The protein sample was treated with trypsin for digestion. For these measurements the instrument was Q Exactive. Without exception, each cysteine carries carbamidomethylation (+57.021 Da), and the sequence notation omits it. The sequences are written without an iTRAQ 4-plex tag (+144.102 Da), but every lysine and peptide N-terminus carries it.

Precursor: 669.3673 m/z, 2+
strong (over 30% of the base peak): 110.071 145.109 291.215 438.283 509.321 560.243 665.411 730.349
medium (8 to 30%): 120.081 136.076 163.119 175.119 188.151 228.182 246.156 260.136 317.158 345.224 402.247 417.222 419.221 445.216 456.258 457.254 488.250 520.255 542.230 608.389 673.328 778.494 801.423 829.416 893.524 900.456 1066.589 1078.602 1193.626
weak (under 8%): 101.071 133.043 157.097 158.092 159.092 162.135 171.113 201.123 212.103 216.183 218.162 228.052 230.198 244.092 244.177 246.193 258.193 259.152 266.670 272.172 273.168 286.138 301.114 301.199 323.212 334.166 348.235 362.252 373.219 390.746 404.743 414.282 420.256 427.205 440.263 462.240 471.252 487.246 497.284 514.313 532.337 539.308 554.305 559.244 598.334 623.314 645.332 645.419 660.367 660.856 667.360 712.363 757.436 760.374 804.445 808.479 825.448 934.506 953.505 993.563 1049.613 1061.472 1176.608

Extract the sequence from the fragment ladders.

Precursor m/z = 669.3673, charge = 2+, neutral mass = 1336.720 Da.

y series, read from the C-terminus, beginning at water plus a proton (19.018):
y1 291.215: +272.197 = K(+144.10)
y2 438.283: +147.068 = F
y3 509.321: +71.038 = A
y4 608.389: +99.068 = V
y5 665.411: +57.022 = G
y6 778.494: +113.083 = L/I
y7 893.524: +115.030 = D
y9 1078.602: +185.078 = maybe A + N, or G + Q; order not shown
Taking the last y ion from MH+ leaves 259.13 = a gap consistent with D, after taking off the terminal +144.10

b series, N-terminal residue first, counted from a proton (1.007):
b1 260.136: +259.129 = a gap consistent with D, after taking off the terminal +144.10
b2 317.158: +57.022 = G
b3 445.216: +128.058 = Q
b4 560.243: +115.027 = D
b5 673.328: +113.085 = L/I
b6 730.349: +57.021 = G
b7 829.416: +99.067 = V
b8 900.456: +71.040 = A
Remaining mass between the last b ion and MH+ - H2O: 419.26 = maybe F + K(+144.10); order not shown

These singly charged ions give only part of the sequence: <gap 259.129>GQDLGVAFK. L is written for L/I.

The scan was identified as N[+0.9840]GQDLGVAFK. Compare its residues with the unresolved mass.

- [+144.1021]-N[+0.9840]: calculated 259.129, observed 259.129
Peptide mass: 1336.723 Da (calculated).

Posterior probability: 99%
Peak labels: 101.071 [Imm-Q] | 120.081 [Imm-F] | 145.109 [tag ion] | 157.097 [int(GV)] | 171.113 [int(LG)] | 244.092 [int(QD)] | 260.136 [b(1)] | 286.138 [int(DLG)] | 291.215 [y(1)] | 301.114 [int(GQD)] | 317.158 [b(2)] | 417.222 [a(3)] | 427.205 [b(3)-H2O] | 438.283 [y(2)] | 445.216 [b(3)] | 509.321 [y(3)] | 542.230 [b(4)-H2O] | 560.243 [b(4)] | 608.389 [y(4)] | 645.332 [a(5)] | 660.367 [prec-H2O++] | 660.856 [prec-NH3++] | 665.411 [y(5)] | 673.328 [b(5)] | 730.349 [b(6)] | 778.494 [y(6)] | 801.423 [a(7)] | 829.416 [b(7)] | 893.524 [y(7)] | 900.456 [b(8)] | 1078.602 [y(9)]